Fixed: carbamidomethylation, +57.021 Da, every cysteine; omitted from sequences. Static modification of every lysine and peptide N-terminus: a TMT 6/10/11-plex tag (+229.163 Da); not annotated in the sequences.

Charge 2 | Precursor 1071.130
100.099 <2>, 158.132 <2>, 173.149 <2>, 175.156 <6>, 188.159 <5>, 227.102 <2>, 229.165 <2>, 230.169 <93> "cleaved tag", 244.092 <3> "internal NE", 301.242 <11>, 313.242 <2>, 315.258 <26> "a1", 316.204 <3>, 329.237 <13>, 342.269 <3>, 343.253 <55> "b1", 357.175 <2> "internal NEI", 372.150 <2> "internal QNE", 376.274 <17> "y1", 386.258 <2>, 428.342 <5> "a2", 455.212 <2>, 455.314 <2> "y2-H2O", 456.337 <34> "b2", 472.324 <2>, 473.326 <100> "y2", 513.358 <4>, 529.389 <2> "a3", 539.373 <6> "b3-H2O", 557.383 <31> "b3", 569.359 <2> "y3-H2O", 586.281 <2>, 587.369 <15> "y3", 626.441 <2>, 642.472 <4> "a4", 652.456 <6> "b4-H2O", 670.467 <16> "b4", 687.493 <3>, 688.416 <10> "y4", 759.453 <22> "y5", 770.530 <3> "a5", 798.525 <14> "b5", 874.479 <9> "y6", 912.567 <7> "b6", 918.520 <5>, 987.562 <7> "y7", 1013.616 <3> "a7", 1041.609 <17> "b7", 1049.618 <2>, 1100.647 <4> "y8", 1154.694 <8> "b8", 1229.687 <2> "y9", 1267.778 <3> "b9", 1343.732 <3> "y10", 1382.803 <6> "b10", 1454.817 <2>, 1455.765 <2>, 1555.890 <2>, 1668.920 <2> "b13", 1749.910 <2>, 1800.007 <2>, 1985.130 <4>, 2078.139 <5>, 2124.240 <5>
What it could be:
  IITLQNEILDATNPK	0.99
PTMs: only the fixed ones | Theoretical neutral mass: 2140.2509 Da | Intensity explained: 84% | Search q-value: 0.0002 | Source protein: Uncharacterized protein (NEMVEDRAFT_v1g240030, A7RQV5) | Position in protein: 166-180 | Order not fixed by the main ion series: none

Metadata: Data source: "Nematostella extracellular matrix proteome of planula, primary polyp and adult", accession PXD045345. The sample material stems from Nematostella vectensis. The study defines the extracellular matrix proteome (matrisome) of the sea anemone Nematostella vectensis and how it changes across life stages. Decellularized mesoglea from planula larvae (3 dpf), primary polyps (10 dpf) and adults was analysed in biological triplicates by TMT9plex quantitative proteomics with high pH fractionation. Experimental condition: material: decellularized mesoglea (extracellular matrix). The digesting enzyme was trypsin. Acquisition instrument: Q Exactive.